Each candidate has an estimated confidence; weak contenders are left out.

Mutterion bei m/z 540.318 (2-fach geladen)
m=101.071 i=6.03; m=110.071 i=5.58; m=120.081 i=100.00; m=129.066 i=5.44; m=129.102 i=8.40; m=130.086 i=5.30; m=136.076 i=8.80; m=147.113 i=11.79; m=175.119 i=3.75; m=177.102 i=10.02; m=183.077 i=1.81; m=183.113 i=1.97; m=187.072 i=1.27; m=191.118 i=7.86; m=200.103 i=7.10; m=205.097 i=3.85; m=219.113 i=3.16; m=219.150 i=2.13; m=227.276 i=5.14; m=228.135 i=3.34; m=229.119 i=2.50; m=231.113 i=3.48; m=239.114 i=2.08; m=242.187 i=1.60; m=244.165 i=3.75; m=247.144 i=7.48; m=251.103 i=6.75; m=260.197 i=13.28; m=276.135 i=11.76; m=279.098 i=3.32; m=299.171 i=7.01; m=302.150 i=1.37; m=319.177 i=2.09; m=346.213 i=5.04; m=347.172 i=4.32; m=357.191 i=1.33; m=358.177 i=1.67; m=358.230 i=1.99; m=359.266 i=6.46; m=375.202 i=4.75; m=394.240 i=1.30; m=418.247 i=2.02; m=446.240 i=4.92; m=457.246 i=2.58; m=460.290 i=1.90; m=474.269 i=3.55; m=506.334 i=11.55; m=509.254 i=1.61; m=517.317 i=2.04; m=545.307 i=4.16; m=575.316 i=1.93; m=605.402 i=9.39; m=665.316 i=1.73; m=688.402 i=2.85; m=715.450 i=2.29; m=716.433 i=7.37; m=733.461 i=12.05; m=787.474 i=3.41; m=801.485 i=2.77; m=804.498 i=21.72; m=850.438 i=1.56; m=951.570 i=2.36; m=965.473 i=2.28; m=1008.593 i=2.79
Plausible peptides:
1. AGFAQVFVLK | almost certain, 99%
Formula: C53H82N12O12 | Bond coverage: 9 of 9 | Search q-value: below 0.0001 | Neutral mass: 1078.621 Da
Assignments: y1 = 147.113, y2 = 260.197, y3 = 359.266, y4 = 506.334, y5 = 605.402, y6 = 733.461, y7 = 804.498, y8 = 951.570, y9 = 1008.593, b2 = 129.066, b3 = 276.135, b4 = 347.172, y1-H2O = 129.102, y1-NH3 = 130.086, y2-H2O = 242.187, y6-NH3 = 716.433, y7-NH3 = 787.474, y7-NH3 2+ = 394.240, a2 = 101.071, a4 = 319.177, int(GF-CO) = 177.102, int(FA-CO) = 191.118, int(AQ) = 200.103, int(GF) = 205.097, int(FA) = 219.113, int(VF-CO) = 219.150, int(QV) = 228.135, int(VF) = 247.144, int(AQV) = 299.171, int(VFV) = 346.213, int(QVF) = 375.202, int(FAQV) = 446.240, int(QVFV) = 474.269, immonium F = 120.081

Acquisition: The protease used was trypsin. Fragmentation = HCD.